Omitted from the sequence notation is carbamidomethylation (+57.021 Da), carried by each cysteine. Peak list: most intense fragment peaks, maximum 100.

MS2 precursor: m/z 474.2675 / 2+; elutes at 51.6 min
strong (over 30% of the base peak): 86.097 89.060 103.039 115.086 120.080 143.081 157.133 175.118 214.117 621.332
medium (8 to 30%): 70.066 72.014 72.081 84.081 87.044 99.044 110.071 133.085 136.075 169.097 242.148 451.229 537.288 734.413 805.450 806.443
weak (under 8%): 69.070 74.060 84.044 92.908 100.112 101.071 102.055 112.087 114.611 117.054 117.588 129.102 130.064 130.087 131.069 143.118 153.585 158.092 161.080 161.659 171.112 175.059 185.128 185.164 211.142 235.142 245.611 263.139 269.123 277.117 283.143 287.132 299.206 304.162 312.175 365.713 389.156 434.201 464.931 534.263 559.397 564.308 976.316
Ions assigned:
* 175.118 = y1
* 304.162 = y2
* 451.229 = y3
* 564.308 = y4
* 621.332 = y5
* 734.413 = y6
* 805.450 = y7
* 143.081 = b2
* 214.117 = b3
* 158.092 = y1-NH3
* 287.132 = y2-NH3
* 434.201 = y3-NH3
* 115.086 = a2
* 143.118 = int LG-CO
* 157.133 = int AL-CO
* 171.112 = int LG
* 185.128 = int AL
* 242.148 = int ALG
* 277.117 = int FE
* 84.044 = immonium E-H2O
* 86.097 = immonium L/I
* 102.055 = immonium E
* 112.087 = immonium R-NH3
* 120.080 = immonium F
Best match: AAALGLFER (prob. 0.99)
Elemental formula: C43H70N12O12
Precursor mass error: -3.3 ppm
Bond coverage: 7 of 8
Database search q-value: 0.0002

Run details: Origin (species): Nitrospira moscoviensis. Conditions of this sample: run type: fraction series; strain: M-1; genome: NZ_CP011801.1; material: cells; medium: NOB mineral salts medium with nitrite; setting: membrane bioreactor, steady state; extract: soluble protein fraction, high pH reversed-phase fractionated; fraction: high pH fraction 5. Cleaved with trypsin. Measurements were performed with Q Exactive as the instrument.